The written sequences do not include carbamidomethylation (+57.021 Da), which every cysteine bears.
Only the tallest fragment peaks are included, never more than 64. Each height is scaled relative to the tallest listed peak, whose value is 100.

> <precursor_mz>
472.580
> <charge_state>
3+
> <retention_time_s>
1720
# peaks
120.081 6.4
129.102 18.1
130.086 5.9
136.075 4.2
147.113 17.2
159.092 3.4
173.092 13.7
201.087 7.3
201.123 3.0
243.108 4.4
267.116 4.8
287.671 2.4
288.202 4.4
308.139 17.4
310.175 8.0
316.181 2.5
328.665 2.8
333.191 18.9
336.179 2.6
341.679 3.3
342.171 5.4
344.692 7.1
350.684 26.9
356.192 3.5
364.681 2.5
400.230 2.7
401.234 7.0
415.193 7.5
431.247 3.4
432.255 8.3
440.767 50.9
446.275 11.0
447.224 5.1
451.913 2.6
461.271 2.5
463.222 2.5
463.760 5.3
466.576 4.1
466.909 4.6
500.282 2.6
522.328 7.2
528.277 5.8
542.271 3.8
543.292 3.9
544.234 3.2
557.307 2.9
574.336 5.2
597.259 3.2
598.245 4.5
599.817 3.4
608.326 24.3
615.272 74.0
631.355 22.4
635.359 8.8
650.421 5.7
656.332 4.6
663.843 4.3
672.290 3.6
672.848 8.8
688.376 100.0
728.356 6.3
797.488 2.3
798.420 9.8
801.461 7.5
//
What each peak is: y1-H2O = 129.10; y1-NH3 = 130.09; y1 = 147.11; imm(W) = 159.09; a2 = 173.09; b2 = 201.09; internal GGQ = 243.11; y4++ = 287.67; b6++ = 308.14; y5++ = 316.18; y2 = 333.19; y6-NH3++ = 336.18; y6++ = 344.69; internal IGGQ = 356.19; b7++ = 364.68; y7++ = 401.23; internal KNGD = 415.19; y3 = 446.28; p-H2O+++ = 466.58; p-NH3+++ = 466.91; b11++ = 542.27; y4-NH3 = 557.31; y4 = 574.34; b6-H2O = 597.26; b6-NH3 = 598.25; y11-NH3++ = 599.82; y11++ = 608.33; b6 = 615.27; y5 = 631.36; y12-H2O++ = 663.84; y12++ = 672.85; y6 = 688.38; b7 = 728.36; y7 = 801.46
Peptide candidates:
* AEKNGDIGGQIWK [99%]
Mods: none
Elemental formula: C62H98N18O20
Monoisotopic mass: 1414.7205 Da
Order taken from the database: K3-D6

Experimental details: Sample details: run type: standard. Fragmentation | HCD. Source: synthetic peptides.